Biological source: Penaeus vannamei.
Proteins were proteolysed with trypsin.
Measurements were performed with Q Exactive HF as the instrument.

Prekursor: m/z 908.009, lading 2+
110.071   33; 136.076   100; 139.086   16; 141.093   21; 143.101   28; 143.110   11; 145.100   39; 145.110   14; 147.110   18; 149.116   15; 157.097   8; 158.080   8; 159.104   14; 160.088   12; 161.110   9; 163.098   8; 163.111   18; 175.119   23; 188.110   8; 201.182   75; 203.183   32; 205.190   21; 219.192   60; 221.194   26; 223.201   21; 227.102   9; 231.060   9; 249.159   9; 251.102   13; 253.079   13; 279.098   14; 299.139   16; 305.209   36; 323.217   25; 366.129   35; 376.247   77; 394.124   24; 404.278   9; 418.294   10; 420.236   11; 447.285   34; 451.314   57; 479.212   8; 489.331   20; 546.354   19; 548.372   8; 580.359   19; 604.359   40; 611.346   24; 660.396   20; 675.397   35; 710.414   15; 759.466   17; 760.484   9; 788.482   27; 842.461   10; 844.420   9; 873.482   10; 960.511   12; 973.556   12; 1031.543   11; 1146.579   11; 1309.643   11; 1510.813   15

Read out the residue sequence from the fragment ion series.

With a charge of 2+, the precursor at m/z 908.009 amounts to 1814.003 Da as a neutral molecule.

The y ladder begins at 19.018 (water plus a proton) and is read from the C-terminus:
y1 451.314: +432.296 = K(+304.21)
y2 580.359: +129.045 = E
y4 842.461: +262.102 = a gap that could be D + F
MH+ exceeds the last y ion by 972.55, corresponding to an unread stretch

The b series goes from the N-terminus, and its starting value is a proton (1.007):
b1 376.247: +375.240 = A with the terminal +304.21
b2 447.285: +71.038 = A
b3 546.354: +99.069 = V
b4 660.396: +114.042 = N
b5 759.466: +99.070 = V
b7 973.556: +214.090 = a gap that could be D + V

Partial sequence: [iTRAQ8plex]-AAVNV<214.090><262.102>EK[iTRAQ8plex].

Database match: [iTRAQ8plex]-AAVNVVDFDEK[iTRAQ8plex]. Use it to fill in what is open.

VD accounts for the 214.090 gap (calc. 214.095).
FD accounts for the 262.102 gap (calc. 262.095).
The whole peptide comes to 1814.004 Da, against 1814.003 measured.

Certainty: confident, 99%
Fragment matches: 376.25 is b1, 451.31 is y1, 447.29 is b2, 660.40 is b4, 546.35 is b3, 580.36 is y2, 759.47 is b5, 973.56 is b7, 842.46 is y4